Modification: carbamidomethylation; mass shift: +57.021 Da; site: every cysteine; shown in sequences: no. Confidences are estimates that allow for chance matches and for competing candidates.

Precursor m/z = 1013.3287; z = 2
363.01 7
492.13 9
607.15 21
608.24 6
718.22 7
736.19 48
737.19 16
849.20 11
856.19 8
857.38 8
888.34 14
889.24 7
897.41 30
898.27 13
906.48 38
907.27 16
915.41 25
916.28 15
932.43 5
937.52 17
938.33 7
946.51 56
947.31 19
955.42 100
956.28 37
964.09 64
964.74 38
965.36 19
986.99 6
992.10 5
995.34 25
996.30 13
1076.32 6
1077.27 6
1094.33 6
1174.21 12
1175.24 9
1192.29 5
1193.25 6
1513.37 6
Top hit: ESS[Phospho]ES[Phospho]TNTT[Phospho]IEDEDTK
Match confidence: 25%
Alternatives: ESS[Phospho]EST[Phospho]NTT[Phospho]IEDEDTK - 15%; ES[Phospho]SES[Phospho]TNTT[Phospho]IEDEDTK - 15%; ES[Phospho]S[Phospho]ESTNTT[Phospho]IEDEDTK - 10%
Localization is not certain.
Observed mass: 2024.643 Da
Matched peaks (best match): prec-H3PO4 2+ 964.09, y6 736.19, y5 607.15, y6 M+1 737.19, y7 849.20, y4 492.13, y14-H3PO4 2+ 856.19, y6-H2O 718.22, y3 363.01, y12 1513.37, y5 M+1 608.24, b10-H3PO4 1192.29, y8-H3PO4 932.43

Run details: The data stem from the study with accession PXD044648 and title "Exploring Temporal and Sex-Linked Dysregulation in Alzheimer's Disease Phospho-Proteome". Organism: Mus musculus. Sample conditions: material: hippocampus; time: 9 months of age; extract: TiO2-enriched phosphopeptides. Digestion: trypsin. Setup: LTQ Orbitrap Elite, CID. Fragment tolerance: 0.5 m/z.